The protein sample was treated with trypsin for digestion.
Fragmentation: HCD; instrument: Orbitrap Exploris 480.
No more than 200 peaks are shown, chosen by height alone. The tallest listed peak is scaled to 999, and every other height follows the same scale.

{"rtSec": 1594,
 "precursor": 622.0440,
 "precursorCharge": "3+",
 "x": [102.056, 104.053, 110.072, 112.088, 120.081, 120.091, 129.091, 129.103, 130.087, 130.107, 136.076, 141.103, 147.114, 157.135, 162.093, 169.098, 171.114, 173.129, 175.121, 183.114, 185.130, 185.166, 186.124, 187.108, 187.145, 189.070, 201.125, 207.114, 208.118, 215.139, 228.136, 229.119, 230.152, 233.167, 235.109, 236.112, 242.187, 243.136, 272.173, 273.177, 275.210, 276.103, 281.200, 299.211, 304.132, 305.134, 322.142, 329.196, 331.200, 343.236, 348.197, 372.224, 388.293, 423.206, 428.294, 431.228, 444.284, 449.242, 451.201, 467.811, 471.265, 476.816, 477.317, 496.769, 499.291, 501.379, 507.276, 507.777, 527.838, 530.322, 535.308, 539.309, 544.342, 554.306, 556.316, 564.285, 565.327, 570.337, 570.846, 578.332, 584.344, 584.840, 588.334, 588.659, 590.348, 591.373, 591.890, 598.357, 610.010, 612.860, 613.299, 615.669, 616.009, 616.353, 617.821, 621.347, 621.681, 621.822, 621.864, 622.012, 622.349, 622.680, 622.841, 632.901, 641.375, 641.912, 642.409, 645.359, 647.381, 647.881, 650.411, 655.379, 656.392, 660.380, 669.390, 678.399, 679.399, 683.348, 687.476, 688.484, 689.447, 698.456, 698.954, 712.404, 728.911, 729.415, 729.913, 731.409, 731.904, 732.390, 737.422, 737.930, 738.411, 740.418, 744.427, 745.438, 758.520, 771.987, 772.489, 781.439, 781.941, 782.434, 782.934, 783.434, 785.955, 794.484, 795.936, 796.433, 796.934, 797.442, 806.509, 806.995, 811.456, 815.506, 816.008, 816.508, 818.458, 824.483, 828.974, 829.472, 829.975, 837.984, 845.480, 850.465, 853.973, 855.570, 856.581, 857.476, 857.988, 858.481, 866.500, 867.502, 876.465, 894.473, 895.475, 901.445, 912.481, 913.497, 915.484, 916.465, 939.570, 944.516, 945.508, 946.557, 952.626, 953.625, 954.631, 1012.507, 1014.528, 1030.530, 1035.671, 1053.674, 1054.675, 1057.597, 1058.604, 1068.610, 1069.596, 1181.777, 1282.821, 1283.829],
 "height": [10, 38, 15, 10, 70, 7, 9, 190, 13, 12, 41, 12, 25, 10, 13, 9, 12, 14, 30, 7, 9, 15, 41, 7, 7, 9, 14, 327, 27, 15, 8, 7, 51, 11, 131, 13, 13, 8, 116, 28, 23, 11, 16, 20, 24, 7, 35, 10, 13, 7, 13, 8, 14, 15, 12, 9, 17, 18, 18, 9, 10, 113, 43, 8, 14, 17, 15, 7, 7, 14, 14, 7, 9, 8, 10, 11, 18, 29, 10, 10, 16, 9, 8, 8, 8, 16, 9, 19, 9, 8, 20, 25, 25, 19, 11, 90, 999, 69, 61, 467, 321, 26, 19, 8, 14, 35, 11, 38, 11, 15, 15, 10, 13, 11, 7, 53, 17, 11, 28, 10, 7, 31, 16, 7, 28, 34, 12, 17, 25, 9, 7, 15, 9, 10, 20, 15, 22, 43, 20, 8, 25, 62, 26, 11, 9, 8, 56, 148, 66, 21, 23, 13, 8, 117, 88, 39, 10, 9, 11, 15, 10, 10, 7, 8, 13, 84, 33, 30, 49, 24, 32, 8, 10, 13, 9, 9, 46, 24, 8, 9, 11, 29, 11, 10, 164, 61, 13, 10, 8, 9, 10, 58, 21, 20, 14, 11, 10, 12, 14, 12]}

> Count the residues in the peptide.
Length: 17 residues.

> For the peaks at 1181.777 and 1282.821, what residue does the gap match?
The spacing comes out at 101.044. That corresponds to threonine (T), residue mass 101.048.

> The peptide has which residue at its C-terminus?
K (lysine).

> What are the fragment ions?
147.114  y1 +K
275.210  y2 +K
388.293  y3 +L
501.379  y4 +L
687.476  y6 +SV
758.520  y7 +A
855.570  y8 +P
428.294  y8++
952.626  y9 +P
476.816  y9++
1053.674  y10 +T
1181.777  y11 +K
1282.821  y12 +T
641.912  y12++
698.456  y13++ +I
771.987  y14++ +F
815.506  y15++ +S
235.109  b2 +SF
322.142  b3 +S
683.348  b6 +FIT
912.481  b8 +KT
129.103  y1-H2O
130.087  y1-NH3
467.811  y9-H2O++
1035.671  y10-H2O
632.901  y12-H2O++
689.447  y13-H2O++
806.509  y15-H2O++
806.995  y15-NH3++
304.132  b3-H2O
451.201  b4-H2O
564.285  b5-H2O
894.473  b8-H2O
207.114  a2
141.103  internal-PA-CO
169.098  internal-PA
187.108  internal-SV
187.145  internal-IT-CO
215.139  internal-IT
230.152  internal-TK
242.187  internal-LK
331.200  internal-TKT
343.236  internal-ITK
444.284  internal-ITKT
449.242  internal-SFIT
120.081  imm. F
130.107  y1-H2O isotope
208.118  a2 isotope
236.112  b2 isotope
305.134  b3-H2O isotope
477.317  y9++ isotope
642.409  y12++ isotope
688.484  y6 isotope
698.954  y13++ isotope
772.489  y14++ isotope
816.008  y15++ isotope
816.508  y15++ 2nd isotope
856.581  y8 isotope
895.475  b8-H2O isotope
953.625  y9 isotope
954.631  y9 2nd isotope
1054.675  y10 isotope
1283.829  y12 isotope

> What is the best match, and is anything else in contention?
* SFSFITKTPPASVLLKK: 99%
Another precursor seems to contribute: GKIEAVGGKVEVG [z=2] - b2 186.124, b3 299.211, b5 499.291, b6 598.357, y7 645.359, b7 655.379, b8 712.404, y8 744.427, b10 939.570, y10 944.516, y11 1057.597, b11 1068.610